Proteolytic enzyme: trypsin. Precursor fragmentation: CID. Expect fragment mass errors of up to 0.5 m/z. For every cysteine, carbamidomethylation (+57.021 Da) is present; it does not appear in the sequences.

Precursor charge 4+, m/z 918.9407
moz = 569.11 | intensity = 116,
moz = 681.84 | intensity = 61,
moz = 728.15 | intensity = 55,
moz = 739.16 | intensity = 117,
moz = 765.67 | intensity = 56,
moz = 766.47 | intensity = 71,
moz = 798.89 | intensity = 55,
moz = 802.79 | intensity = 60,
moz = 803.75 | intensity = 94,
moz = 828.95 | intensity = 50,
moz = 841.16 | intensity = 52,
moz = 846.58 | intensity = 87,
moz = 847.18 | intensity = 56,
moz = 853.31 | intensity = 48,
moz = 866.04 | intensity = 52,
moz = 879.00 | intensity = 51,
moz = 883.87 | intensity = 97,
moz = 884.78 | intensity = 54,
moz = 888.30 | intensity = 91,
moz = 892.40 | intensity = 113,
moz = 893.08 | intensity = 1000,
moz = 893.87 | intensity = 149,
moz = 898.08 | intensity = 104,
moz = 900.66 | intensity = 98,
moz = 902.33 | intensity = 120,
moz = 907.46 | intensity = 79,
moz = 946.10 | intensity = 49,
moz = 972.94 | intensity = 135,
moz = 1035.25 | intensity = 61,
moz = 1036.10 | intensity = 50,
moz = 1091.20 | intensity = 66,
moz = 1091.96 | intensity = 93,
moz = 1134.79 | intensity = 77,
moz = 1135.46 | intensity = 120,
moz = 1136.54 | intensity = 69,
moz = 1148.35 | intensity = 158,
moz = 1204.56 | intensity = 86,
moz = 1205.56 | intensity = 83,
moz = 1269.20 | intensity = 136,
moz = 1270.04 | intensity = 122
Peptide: HNADFCYKLPDSVTFEEGALIEPLSVGIYACR isolated at M+1
Reliability: 30%
Other possibilities: HN(deam)ADFCYKLPDSVTFEEGALIEPLSVGIYACR [20%]
Neutral mass: 3671.734 Da (M+1 peak)
Labelled peaks for the first candidate: y(4) (569.11); y(6) (739.16); y(10) (1135.46); b(19)++ (1091.96); b(20)++ (1148.35); b(22)++ (1269.20); b(22)+++ (846.58); y(8)-H2O (907.46); b(21)++ or y(22)-H2O++ (1204.56); y(10) 13C (1136.54)